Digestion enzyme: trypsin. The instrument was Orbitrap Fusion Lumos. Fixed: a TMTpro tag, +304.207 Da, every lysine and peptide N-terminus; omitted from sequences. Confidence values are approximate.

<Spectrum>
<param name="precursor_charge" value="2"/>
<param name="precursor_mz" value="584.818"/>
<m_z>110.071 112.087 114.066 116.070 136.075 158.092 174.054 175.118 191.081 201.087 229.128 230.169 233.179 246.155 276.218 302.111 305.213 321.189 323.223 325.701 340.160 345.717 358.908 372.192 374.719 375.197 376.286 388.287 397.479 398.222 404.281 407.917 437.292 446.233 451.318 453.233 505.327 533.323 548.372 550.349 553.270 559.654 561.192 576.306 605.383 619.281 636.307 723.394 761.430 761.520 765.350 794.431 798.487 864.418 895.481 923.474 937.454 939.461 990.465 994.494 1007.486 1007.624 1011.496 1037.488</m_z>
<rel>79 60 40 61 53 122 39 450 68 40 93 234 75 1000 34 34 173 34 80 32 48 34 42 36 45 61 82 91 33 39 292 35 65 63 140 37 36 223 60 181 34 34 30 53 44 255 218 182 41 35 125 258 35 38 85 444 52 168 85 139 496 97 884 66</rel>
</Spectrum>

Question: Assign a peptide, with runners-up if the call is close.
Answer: VEW(+3.99)AEAR, 90%

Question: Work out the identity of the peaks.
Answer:
112.09,immonium R-NH3
158.09,y1-NH3
175.12,y1
201.09,int AE
229.13,y2-NH3
246.16,y2
305.21,cleaved tag
375.20,y3
376.29,a1
404.28,b1
446.23,y4
505.33,a2
533.32,b2
576.31,precursor-NH3++
619.28,y5-NH3
636.31,y5
723.39,b3
765.35,y6
794.43,b4
895.48,a5
923.47,b5

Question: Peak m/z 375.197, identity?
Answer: For m/z 375.197, the assignment is y3: the last 3 residues (EAR), charge 1+.

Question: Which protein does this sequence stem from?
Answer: Carnitine O-palmitoyltransferase 1, muscle isoform (Cpt1b, Q924X2), residues 390 to 396.